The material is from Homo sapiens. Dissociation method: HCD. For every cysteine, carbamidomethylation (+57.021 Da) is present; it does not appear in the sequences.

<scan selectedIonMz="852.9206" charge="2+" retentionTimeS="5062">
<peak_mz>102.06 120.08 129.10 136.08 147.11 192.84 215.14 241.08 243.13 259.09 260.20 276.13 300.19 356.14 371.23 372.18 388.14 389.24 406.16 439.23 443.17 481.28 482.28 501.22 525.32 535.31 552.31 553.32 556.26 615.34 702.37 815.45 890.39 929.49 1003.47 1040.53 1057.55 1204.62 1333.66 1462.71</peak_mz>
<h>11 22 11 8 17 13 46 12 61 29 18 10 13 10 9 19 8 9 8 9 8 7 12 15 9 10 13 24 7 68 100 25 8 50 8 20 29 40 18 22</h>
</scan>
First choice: LEEEFQNISPEELK (very high)
Modifications: none
Formula: C75H117N17O28
Matched intensity: 85%
Species: Homo sapiens
Marked peaks:
* 147.11 = y1 +K
* 260.20 = y2 +L
* 389.24 = y3 +E
* 615.34 = y5 +PE
* 702.37 = y6 +S
* 815.45 = y7 +I
* 929.49 = y8 +N
* 1057.55 = y9 +Q
* 1204.62 = y10 +F
* 1333.66 = y11 +E
* 1462.71 = y12 +E
* 243.13 = b2 +LE
* 372.18 = b3 +E
* 501.22 = b4 +E
* 890.39 = b7 +FQN
* 1003.47 = b8 +I
* 129.10 = y1-18
* 371.23 = y3-18
* 1040.53 = y9-17
* 215.14 = a2
* 241.08 = int EE-18
* 259.09 = int EE
* 276.13 = int FQ
* 356.14 = int PEE
* 388.14 = int EEE
* 406.16 = int EEF
* 443.17 = int SPEE
* 102.06 = Imm-E
* 120.08 = Imm-F